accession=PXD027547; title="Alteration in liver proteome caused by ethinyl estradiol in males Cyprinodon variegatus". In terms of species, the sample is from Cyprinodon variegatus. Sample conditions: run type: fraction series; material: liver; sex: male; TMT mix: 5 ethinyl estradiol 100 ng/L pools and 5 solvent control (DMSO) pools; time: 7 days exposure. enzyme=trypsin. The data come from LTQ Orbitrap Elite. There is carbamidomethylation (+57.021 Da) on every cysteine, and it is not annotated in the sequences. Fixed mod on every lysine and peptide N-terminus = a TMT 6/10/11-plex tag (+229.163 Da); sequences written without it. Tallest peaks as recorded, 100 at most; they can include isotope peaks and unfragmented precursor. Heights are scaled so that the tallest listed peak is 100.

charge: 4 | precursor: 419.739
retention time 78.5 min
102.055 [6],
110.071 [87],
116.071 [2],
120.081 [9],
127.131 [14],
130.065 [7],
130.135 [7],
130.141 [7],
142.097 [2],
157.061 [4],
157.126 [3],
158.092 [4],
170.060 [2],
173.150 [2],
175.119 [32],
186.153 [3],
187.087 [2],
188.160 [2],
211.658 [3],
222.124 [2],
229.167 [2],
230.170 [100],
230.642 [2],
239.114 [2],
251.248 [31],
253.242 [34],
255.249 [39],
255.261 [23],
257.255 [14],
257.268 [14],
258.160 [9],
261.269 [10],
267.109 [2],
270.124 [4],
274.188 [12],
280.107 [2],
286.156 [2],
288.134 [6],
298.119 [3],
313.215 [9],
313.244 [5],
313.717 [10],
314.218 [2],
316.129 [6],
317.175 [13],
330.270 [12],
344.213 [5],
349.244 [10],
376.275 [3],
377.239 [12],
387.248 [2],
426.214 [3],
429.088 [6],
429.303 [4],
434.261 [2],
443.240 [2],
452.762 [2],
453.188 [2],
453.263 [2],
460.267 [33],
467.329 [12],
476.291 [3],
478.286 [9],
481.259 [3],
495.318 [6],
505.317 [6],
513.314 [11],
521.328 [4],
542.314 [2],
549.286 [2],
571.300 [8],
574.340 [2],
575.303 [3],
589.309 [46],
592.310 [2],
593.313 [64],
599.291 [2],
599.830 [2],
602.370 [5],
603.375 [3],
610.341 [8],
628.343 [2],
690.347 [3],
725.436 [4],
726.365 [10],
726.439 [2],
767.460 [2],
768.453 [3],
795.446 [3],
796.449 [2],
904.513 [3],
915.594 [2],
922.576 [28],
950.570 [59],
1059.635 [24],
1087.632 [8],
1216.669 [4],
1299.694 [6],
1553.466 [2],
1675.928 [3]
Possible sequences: {"FTDKHEWVR": "99%"}
PTMs: only the fixed ones; Monoisotopic mass: 1674.9248 Da; Intensity explained: 62%; Bonds covered: 8 of 8; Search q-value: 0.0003; From protein: Glycine cleavage system H protein (A0A3Q2DQR3); Position in protein: 54-62; Species: Cyprinodon variegatus; Measured neutral mass: 1674.927 Da; Order not shown by the fragments: none
Assigned peaks:
- 175.119: y1
- 274.188: y2
- 460.267: y3
- 589.309: y4
- 726.365: y5
- 542.314: y6²⁺
- 599.830: y7²⁺
- 1299.694: y8
- 377.239: b1
- 478.286: b2
- 593.313: b3
- 950.570: b4
- 1087.632: b5
- 1216.669: b6
- 158.092: y1-NH3
- 443.240: y3-NH3
- 222.124: y3-NH3²⁺
- 571.300: y4-H2O
- 286.156: y4-H2O²⁺
- 575.303: b3-H2O
- 349.244: a1
- 922.576: a4
- 1059.635: a5
- 1675.928: prec
- 239.114: internal HE-CO
- 267.109: internal HE
- 288.134: internal EW-CO
- 298.119: internal EW-H2O
- 316.129: internal EW
- 453.188: internal HEW
- 574.340: internal TDK
- 102.055: immonium E
- 110.071: immonium H
- 120.081: immonium F
- 230.170: tag ion
- 127.131: reporter ion
- 130.135: reporter ion
- 130.141: reporter ion